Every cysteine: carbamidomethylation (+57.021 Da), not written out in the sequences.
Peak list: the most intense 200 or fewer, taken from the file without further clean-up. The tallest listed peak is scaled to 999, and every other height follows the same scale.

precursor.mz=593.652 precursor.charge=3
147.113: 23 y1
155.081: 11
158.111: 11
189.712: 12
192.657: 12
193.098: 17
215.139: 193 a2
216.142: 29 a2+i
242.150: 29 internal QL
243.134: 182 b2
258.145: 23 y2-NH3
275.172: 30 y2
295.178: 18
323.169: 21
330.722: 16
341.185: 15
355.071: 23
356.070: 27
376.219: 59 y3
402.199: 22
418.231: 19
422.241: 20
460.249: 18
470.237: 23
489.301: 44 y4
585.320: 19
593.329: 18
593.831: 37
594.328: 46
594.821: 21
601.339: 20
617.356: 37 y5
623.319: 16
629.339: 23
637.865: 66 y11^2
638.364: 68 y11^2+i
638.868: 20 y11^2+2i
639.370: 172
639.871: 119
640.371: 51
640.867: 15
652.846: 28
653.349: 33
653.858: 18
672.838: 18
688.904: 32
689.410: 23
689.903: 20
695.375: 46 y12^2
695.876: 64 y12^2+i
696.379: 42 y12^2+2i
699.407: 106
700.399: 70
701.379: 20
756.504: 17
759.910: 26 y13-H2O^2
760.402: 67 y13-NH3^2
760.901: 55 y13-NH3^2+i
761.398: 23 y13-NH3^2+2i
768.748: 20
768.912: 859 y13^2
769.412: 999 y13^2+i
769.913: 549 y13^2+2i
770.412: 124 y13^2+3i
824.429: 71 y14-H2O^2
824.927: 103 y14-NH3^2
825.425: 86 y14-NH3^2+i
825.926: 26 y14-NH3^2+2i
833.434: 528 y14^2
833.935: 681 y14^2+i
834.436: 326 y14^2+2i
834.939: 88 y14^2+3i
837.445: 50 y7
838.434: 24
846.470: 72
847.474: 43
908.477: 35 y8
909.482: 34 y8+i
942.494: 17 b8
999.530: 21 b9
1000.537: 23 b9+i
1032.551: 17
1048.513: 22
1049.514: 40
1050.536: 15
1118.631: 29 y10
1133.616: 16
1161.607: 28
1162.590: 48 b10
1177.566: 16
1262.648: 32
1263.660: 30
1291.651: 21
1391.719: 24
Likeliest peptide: IQ[+0.9840]FDRPIAGYQLTQK
How sure: confident
Runners-up: none found
PTMs: deamidation on Q2
Calculated monoisotopic mass: 1777.9363 Da
Matched intensity: 78%
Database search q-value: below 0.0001
From protein: Acyl-CoA dehydrogenase (mmgC4, A0A0D8FS98)
Residues: 276-290
Taxon: Ferrimicrobium acidiphilum
Neutral mass: 1777.934 Da
Order not shown by the fragments: P6-I7

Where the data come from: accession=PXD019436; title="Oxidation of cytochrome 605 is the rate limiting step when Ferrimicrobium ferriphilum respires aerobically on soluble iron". The sample under study is from Ferrimicrobium acidiphilum DSM 19497. Recorded for this sample: strain: DSM 19497; material: cells. Digest: trypsin. The fragmentation method was HCD, and the measurements were made on Orbitrap Fusion.